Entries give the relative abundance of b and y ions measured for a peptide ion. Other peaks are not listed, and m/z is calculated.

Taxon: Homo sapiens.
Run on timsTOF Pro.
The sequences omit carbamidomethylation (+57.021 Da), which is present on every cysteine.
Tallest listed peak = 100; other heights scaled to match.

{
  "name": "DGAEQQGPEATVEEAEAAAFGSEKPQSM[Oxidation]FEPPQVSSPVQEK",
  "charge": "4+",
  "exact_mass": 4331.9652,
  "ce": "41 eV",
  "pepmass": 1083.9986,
  "peaks": [
  {"mass_to_charge": 501.194, "I": 42, "ann": "b5"},
  {"mass_to_charge": 598.320, "I": 61, "ann": "y11++"},
  {"mass_to_charge": 600.335, "I": 45, "ann": "y5"},
  {"mass_to_charge": 774.399, "I": 15, "ann": "y7"},
  {"mass_to_charge": 1001.526, "I": 29, "ann": "y9"},
  {"mass_to_charge": 1084.454, "I": 100, "ann": "b11"},
  {"mass_to_charge": 1098.579, "I": 45, "ann": "y10"},
  {"mass_to_charge": 1166.560, "I": 45, "ann": "y21++"},
  {"mass_to_charge": 1195.632, "I": 41, "ann": "y11"}
]
}

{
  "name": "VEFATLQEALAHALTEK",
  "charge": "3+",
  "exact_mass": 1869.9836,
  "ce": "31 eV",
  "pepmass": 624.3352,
  "peaks": [
  {"mass_to_charge": 229.118, "I": 26, "ann": "b2"},
  {"mass_to_charge": 376.187, "I": 100, "ann": "b3"},
  {"mass_to_charge": 490.287, "I": 26, "ann": "y4"},
  {"mass_to_charge": 561.324, "I": 34, "ann": "y5"},
  {"mass_to_charge": 605.825, "I": 61, "ann": "y11++"},
  {"mass_to_charge": 691.359, "I": 52, "ann": "b13++"},
  {"mass_to_charge": 698.383, "I": 62, "ann": "y6"},
  {"mass_to_charge": 712.891, "I": 49, "ann": "y13++"},
  {"mass_to_charge": 748.409, "I": 70, "ann": "y14++"},
  {"mass_to_charge": 769.420, "I": 15, "ann": "y7"},
  {"mass_to_charge": 789.414, "I": 45, "ann": "b7"},
  {"mass_to_charge": 821.944, "I": 61, "ann": "y15++"},
  {"mass_to_charge": 886.465, "I": 34, "ann": "y16++"},
  {"mass_to_charge": 918.457, "I": 5, "ann": "b8"},
  {"mass_to_charge": 953.541, "I": 32, "ann": "y9"}
]
}

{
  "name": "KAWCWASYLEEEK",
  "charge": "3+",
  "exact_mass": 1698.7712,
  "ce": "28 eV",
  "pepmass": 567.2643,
  "peaks": [
  {"mass_to_charge": 276.155, "I": 51, "ann": "y2"},
  {"mass_to_charge": 402.187, "I": 100, "ann": "b6++"},
  {"mass_to_charge": 405.698, "I": 67, "ann": "y6++"},
  {"mass_to_charge": 534.241, "I": 93, "ann": "y4"},
  {"mass_to_charge": 546.249, "I": 35, "ann": "b4"},
  {"mass_to_charge": 647.325, "I": 59, "ann": "y5"},
  {"mass_to_charge": 648.298, "I": 37, "ann": "b10++"},
  {"mass_to_charge": 712.819, "I": 83, "ann": "b11++"},
  {"mass_to_charge": 732.329, "I": 39, "ann": "b5"},
  {"mass_to_charge": 803.366, "I": 24, "ann": "b6"},
  {"mass_to_charge": 810.388, "I": 75, "ann": "y6"},
  {"mass_to_charge": 890.398, "I": 63, "ann": "b7"},
  {"mass_to_charge": 897.420, "I": 47, "ann": "y7"},
  {"mass_to_charge": 968.457, "I": 39, "ann": "y8"}
]
}

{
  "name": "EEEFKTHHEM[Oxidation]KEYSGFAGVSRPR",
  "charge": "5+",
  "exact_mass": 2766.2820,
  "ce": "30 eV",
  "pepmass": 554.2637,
  "peaks": [
  {"mass_to_charge": 214.640, "I": 5, "ann": "y3++"},
  {"mass_to_charge": 258.156, "I": 40, "ann": "y4++"},
  {"mass_to_charge": 272.172, "I": 56, "ann": "y2"},
  {"mass_to_charge": 336.201, "I": 39, "ann": "y6++"},
  {"mass_to_charge": 371.720, "I": 37, "ann": "y7++"},
  {"mass_to_charge": 388.135, "I": 42, "ann": "b3"},
  {"mass_to_charge": 445.254, "I": 53, "ann": "y8++"},
  {"mass_to_charge": 473.764, "I": 69, "ann": "y9++"},
  {"mass_to_charge": 515.305, "I": 50, "ann": "y4"},
  {"mass_to_charge": 517.281, "I": 93, "ann": "y10++"},
  {"mass_to_charge": 598.812, "I": 100, "ann": "y11++"},
  {"mass_to_charge": 657.775, "I": 46, "ann": "b10++"},
  {"mass_to_charge": 663.333, "I": 21, "ann": "y12++"},
  {"mass_to_charge": 671.395, "I": 32, "ann": "y6"},
  {"mass_to_charge": 742.432, "I": 40, "ann": "y7"},
  {"mass_to_charge": 889.500, "I": 33, "ann": "y8"},
  {"mass_to_charge": 933.949, "I": 30, "ann": "y16++"},
  {"mass_to_charge": 946.522, "I": 35, "ann": "y9"}
]
}

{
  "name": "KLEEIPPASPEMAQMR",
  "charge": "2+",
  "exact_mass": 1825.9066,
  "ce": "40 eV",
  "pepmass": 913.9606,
  "peaks": [
  {"mass_to_charge": 371.229, "I": 61, "ann": "b3"},
  {"mass_to_charge": 500.271, "I": 17, "ann": "b4"},
  {"mass_to_charge": 613.356, "I": 100, "ann": "b5"},
  {"mass_to_charge": 636.296, "I": 48, "ann": "y5"},
  {"mass_to_charge": 710.408, "I": 62, "ann": "b6"},
  {"mass_to_charge": 862.391, "I": 48, "ann": "y7"},
  {"mass_to_charge": 949.423, "I": 23, "ann": "y8"},
  {"mass_to_charge": 1117.513, "I": 33, "ann": "y10"},
  {"mass_to_charge": 1214.566, "I": 45, "ann": "y11"}
]
}

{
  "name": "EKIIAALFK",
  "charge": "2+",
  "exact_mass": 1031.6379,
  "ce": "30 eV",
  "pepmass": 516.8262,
  "peaks": [
  {"mass_to_charge": 294.181, "I": 63, "ann": "y2"},
  {"mass_to_charge": 371.229, "I": 100, "ann": "b3"},
  {"mass_to_charge": 407.265, "I": 52, "ann": "y3"},
  {"mass_to_charge": 478.302, "I": 7, "ann": "y4"},
  {"mass_to_charge": 484.313, "I": 66, "ann": "b4"},
  {"mass_to_charge": 549.340, "I": 43, "ann": "y5"},
  {"mass_to_charge": 662.424, "I": 68, "ann": "y6"},
  {"mass_to_charge": 775.508, "I": 53, "ann": "y7"}
]
}

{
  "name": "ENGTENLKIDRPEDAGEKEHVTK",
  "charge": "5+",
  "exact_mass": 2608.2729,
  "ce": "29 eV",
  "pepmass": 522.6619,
  "peaks": [
  {"mass_to_charge": 244.093, "I": 73, "ann": "b2"},
  {"mass_to_charge": 248.160, "I": 38, "ann": "y2"},
  {"mass_to_charge": 347.229, "I": 44, "ann": "y3"},
  {"mass_to_charge": 464.248, "I": 81, "ann": "y8++"},
  {"mass_to_charge": 484.288, "I": 62, "ann": "y4"},
  {"mass_to_charge": 500.259, "I": 30, "ann": "b9++"},
  {"mass_to_charge": 613.330, "I": 83, "ann": "y5"},
  {"mass_to_charge": 748.379, "I": 51, "ann": "y13++"},
  {"mass_to_charge": 806.384, "I": 79, "ann": "b14++"},
  {"mass_to_charge": 862.434, "I": 100, "ann": "y15++"},
  {"mass_to_charge": 870.468, "I": 40, "ann": "y7"},
  {"mass_to_charge": 886.427, "I": 38, "ann": "b8"},
  {"mass_to_charge": 927.489, "I": 33, "ann": "y8"}
]
}